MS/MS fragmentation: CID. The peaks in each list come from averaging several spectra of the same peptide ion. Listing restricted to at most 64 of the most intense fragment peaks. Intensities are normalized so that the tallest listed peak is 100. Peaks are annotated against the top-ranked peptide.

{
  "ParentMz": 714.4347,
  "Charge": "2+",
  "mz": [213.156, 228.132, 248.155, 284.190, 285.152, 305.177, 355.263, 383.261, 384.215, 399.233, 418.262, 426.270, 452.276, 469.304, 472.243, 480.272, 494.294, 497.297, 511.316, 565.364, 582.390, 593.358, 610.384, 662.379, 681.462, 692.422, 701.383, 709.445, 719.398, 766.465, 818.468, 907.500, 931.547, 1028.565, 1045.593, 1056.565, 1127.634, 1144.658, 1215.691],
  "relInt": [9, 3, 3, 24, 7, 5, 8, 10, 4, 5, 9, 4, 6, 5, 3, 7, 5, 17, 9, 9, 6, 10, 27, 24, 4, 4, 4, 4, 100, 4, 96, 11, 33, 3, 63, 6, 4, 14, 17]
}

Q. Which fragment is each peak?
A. y2 (248.16), y3 (305.18), y4 (418.26), y6 (662.38), y7 (719.40), y8 (818.47), y9 (931.55), y10 (1045.59), y11 (1144.66), y12 (1215.69), b2 (213.16), b3 (284.19), b4 (383.26), b5 (497.30), b6 (610.38), b7 (709.45), b8 (766.47), y7-H2O (701.38), y10-NH3 (1028.57), y11-NH3 (1127.63), b5-NH3 (480.27), b6-NH3 (593.36), b7-NH3 (692.42), a4 (355.26), a5 (469.30), a6 (582.39), a7 (681.46), internal NL (228.13), internal AVN (285.15), internal NLVG (384.22), internal VNLV (426.27)

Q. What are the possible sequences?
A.
* VLAVNLVGPFLGTK (99%)

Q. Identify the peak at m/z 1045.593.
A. That's y10 at m/z 1045.593, in other words the last 10 residues (NLVGPFLGTK), charge 1+.

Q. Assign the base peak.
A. What appears at m/z 719.398 is y7, namely the last 7 residues (GPFLGTK), charge 1+.

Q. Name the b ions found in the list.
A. b2, b3, b4, b5, b6, b7 and b8.